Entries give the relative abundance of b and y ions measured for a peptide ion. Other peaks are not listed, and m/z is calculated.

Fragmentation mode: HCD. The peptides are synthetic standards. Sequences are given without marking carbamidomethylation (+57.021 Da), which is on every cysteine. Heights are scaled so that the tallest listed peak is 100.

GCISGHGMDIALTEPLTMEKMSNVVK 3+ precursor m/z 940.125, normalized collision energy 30
147.113 27 y1
218.059 19 b2
246.181 21 y2
514.718 5 b10(2+)
533.275 4 y9(2+)
546.325 7 y5
550.237 22 b11(2+)
583.799 18 y10(2+)
606.779 5 b12(2+)
612.256 17 b6
640.341 5 y11(2+)
657.302 20 b13(2+)
677.365 16 y6
688.867 100 y12(2+)
753.389 16 y13(2+)
800.318 5 b8
803.913 16 y14(2+)
805.460 20 y7
826.892 5 b16(2+)
877.416 6 b17(2+)
915.345 25 b9
952.515 5 y17(2+)
1028.429 36 b10
1099.466 66 b11
1104.060 13 y20(2+)
1166.591 37 y10
1212.550 27 b12
1279.675 20 y11
1376.728 87 y12
1442.640 44 b14
1606.818 7 y14

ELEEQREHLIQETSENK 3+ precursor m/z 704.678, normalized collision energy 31
147.113 18 y1
243.134 16 b2
261.156 49 y2
354.164 8 y6(2+)
372.177 8 b3
390.198 6 y3
418.193 4 y7(2+)
457.714 1 b7(2+)
474.735 2 y8(2+)
477.230 13 y4
501.219 2 b4
526.244 100 b8(2+)
578.278 28 y5
582.786 77 b9(2+)
599.807 6 y10(2+)
639.328 34 b10(2+)
664.328 2 y11(2+)
703.357 24 b11(2+)
707.321 39 y6
742.379 7 y12(2+)
767.878 20 b12(2+)
785.379 6 b6
806.408 14 y13(2+)
835.379 68 y7
861.918 14 b14(2+)
870.929 28 y14(2+)
914.421 20 b7
926.440 27 b15(2+)
935.451 69 y15(2+)
948.463 60 y8
983.461 9 b16(2+)
991.993 8 y16(2+)
1051.480 33 b8
1061.547 20 y9
1164.564 15 b9
1277.648 12 b10

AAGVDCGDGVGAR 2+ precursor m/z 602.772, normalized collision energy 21
143.081 10 b2
175.119 4 y1
200.103 15 b3
246.156 3 y2
299.171 38 b4
303.178 24 y3
396.177 4 y8(2+)
402.246 3 y4
414.198 18 b5
453.690 12 y9(2+)
459.267 12 y5
503.225 9 y10(2+)
531.735 65 y11(2+)
567.254 17 y12(2+)
574.229 6 b6
574.294 4 y6
631.316 26 y7
746.277 6 b8
791.346 30 y8
803.299 2 b9
902.367 9 b10
906.373 100 y9
959.389 1 b11
1005.442 5 y10
1030.426 2 b12
1062.463 14 y11

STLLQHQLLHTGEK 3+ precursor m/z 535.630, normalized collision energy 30
147.113 39 y1
189.087 29 b2
286.145 8 y5(2+)
302.171 11 b3
333.177 5 y3
434.225 9 y4
531.788 36 y9(2+)
571.283 18 y5
595.817 14 y10(2+)
652.359 68 y11(2+)
680.373 21 b6
684.367 15 y6
708.902 100 y12(2+)
729.889 10 b13(2+)
759.425 12 y13(2+)
797.452 11 y7
925.510 9 y8
1062.569 7 y9
1190.628 4 y10

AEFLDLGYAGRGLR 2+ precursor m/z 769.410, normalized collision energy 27
175.119 15 y1
201.087 7 b2
345.224 2 y3
348.155 8 b3
396.727 2 y7(2+)
481.780 100 y9(2+)
558.347 2 y5
576.266 6 b5
669.370 38 y12(2+)
746.372 3 b7
849.469 3 y8
962.553 2 y9
1077.580 2 y10
1363.700 9 b13

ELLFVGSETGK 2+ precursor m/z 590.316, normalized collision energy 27
147.113 6 y1
204.134 4 y2
243.134 57 b2
305.182 7 y3
356.218 24 b3
412.711 4 y8(2+)
434.225 3 y4
469.253 5 y9(2+)
503.286 9 b4
521.257 7 y5
578.278 100 y6
602.355 3 b5
677.346 76 y7
824.415 74 y8
937.499 41 y9

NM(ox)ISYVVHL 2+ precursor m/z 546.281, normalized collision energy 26
132.102 15 y1
262.086 89 b2
269.161 39 y2
368.229 15 y3
375.170 16 b3
462.202 4 b4
467.298 13 y4
480.734 23 b8(2+)
489.260 13 y8(2+)
630.361 24 y5
717.393 100 y6
823.402 2 b7
830.477 83 y7
977.512 4 y8

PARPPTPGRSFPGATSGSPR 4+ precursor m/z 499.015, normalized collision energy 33
169.097 7 b2
175.119 10 y1
211.629 6 b4(2+)
252.132 8 y5(2+)
260.156 6 b5(2+)
272.172 13 y2
302.656 7 y6(2+)
310.679 24 b6(2+)
325.198 12 b3
359.204 13 y3
359.206 13 b7(2+)
388.881 7 b11(3+)
416.225 65 y4
440.239 25 b13(3+)
463.918 8 b14(3+)
492.251 3 y15(3+)
497.600 4 b15(3+)
503.257 100 y5
509.283 3 b10(2+)
582.817 24 b11(2+)
604.305 39 y6
608.987 5 y18(3+)
610.313 3 y12(2+)
620.352 8 b6
632.666 59 y19(3+)
638.823 8 y13(2+)
659.854 91 b13(2+)
675.342 9 y7
687.350 68 y14(2+)
695.373 91 b14(2+)
745.897 10 b15(2+)
829.416 5 y9
834.926 4 y17(2+)

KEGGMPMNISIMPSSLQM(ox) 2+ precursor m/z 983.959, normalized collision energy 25
166.053 10 y1
258.145 1 b2
294.112 36 y2
315.166 1 b3
407.196 10 y3
494.228 7 y4
503.228 24 b5
579.786 1 b11(2+)
581.260 2 y5
600.281 1 b6
645.306 3 b12(2+)
678.313 100 y6
693.833 1 b13(2+)
731.321 6 b7
737.349 1 b14(2+)
780.865 2 b15(2+)
809.353 50 y7
837.407 3 b16(2+)
845.364 6 b8
901.436 10 b17(2+)
922.437 3 y8
958.448 32 b9
1009.469 15 y9
1045.480 6 b10
1122.553 2 y10
1158.565 31 b11
1236.596 1 y11
1289.605 45 b12
1386.658 1 b13
1464.690 2 y13
1473.690 1 b14
1560.722 1 b15

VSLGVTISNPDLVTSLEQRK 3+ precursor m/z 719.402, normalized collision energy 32
147.113 15 y1
187.108 37 b2
300.192 4 b3
303.214 7 y2
357.213 52 b4
431.272 13 y3
456.282 9 b5
537.319 9 y9(2+)
560.315 19 y4
643.359 93 y11(2+)
673.399 12 y5
700.381 31 y12(2+)
743.897 92 y13(2+)
760.431 30 y6
800.439 36 y14(2+)
850.963 100 y15(2+)
861.479 83 y7
900.497 11 y16(2+)
929.007 35 y17(2+)
960.547 46 y8
985.549 10 y18(2+)
1029.066 6 y19(2+)
1073.631 25 y9
1188.658 12 y10
1285.711 90 y11
1399.754 11 y12
1486.786 23 y13